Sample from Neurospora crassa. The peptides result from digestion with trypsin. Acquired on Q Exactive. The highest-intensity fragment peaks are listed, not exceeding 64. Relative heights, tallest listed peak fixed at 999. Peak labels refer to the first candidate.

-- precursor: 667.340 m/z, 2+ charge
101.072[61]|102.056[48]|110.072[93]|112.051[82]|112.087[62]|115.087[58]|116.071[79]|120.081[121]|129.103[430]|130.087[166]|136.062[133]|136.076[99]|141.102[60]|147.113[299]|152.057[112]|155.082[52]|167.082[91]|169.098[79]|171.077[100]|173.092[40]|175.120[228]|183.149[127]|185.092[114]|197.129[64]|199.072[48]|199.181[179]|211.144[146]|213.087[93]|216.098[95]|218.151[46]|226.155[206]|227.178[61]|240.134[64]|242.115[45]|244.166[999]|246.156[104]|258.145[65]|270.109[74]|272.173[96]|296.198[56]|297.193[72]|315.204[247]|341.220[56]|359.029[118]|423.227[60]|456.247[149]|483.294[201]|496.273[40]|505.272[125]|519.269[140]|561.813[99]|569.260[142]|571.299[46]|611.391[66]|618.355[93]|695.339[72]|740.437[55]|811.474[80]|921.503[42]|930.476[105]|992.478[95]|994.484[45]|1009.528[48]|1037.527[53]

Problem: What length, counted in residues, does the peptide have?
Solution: Peptide length = 12 residues.

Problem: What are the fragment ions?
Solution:
102.056: Imm-E
129.103: y1-H2O
130.087: y1-NH3
147.113: y1
199.181: a2
218.151: y2
227.178: b2
240.134: int APA
296.198: b3-H3PO4
297.193: y3-H2O
315.204: y3
483.294: y5
496.273: b5-H3PO4
505.272: y10-H3PO4(2+)
561.813: y11-H3PO4(2+)
611.391: y6
618.355: precursor-H3PO4(2+)
740.437: y7
811.474: y8
921.503: b9-H3PO4
1009.528: y10-H3PO4

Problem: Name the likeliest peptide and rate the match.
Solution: ILS(ph)EAEKPAPAK - 0.99

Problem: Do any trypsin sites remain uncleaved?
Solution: No, none.

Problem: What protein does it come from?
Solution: DNA topoisomerase 2 (NCU06338, V5IMJ3), residues 1665 to 1676.

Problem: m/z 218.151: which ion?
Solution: Ion y2 is the peak at m/z 218.151: the last 2 residues (AK), charge 1+.

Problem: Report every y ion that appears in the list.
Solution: y1, y2, y3, y5, y6, y7 and y8.